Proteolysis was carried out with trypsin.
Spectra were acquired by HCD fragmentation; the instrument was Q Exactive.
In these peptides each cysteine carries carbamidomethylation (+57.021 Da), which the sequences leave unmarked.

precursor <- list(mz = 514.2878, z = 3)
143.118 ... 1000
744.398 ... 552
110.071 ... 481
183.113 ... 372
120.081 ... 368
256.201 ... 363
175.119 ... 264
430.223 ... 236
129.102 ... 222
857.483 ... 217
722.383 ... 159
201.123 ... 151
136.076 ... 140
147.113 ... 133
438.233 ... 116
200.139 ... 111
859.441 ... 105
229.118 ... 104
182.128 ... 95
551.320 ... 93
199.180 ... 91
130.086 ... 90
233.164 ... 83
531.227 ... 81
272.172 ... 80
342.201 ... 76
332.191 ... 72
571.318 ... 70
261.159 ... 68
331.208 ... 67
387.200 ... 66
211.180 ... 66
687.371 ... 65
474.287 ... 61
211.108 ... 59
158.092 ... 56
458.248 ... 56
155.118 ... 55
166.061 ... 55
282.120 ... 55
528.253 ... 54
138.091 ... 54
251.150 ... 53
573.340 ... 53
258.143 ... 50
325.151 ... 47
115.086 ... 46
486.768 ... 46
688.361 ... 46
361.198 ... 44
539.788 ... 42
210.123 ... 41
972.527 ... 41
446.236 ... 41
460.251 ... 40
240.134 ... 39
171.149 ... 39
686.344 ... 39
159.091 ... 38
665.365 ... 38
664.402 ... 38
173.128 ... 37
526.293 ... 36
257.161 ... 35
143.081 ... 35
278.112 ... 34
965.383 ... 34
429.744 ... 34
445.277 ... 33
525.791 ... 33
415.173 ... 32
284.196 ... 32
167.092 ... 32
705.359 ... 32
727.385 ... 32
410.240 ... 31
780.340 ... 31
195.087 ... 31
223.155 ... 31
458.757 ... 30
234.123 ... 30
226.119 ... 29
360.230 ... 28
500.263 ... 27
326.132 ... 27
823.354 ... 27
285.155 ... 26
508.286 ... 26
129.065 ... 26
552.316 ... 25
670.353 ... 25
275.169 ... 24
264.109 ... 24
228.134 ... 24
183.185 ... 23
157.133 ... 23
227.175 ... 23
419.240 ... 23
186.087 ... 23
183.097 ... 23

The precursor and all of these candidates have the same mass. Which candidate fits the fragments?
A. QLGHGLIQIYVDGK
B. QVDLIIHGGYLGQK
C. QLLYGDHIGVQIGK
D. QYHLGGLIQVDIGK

B, that is, QVDLIIHGGYLGQK.

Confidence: confident
Fragment matches:
110.071,imm H
129.102,y1-H2O
130.086,y1-NH3
136.076,imm Y
138.091,y2++
147.113,y1
200.139,a2
210.123,b2-H2O
211.108,b2-NH3
228.134,b2
257.161,y2-H2O
258.143,y2-NH3
275.169,y2
278.112,internal GGY
325.151,b3-H2O
326.132,b3-NH3
332.191,y3
342.201,internal DLI
410.240,b7++
415.173,internal HGGY
429.744,b8-H2O++
430.223,y8++
438.233,b4-H2O
445.277,y4
486.768,y9++
508.286,parent-H2O+++
539.788,b10-H2O++
551.320,b5-H2O
664.402,b6-H2O
665.365,y6
705.359,y7-NH3
722.383,y7
859.441,y8
972.527,y9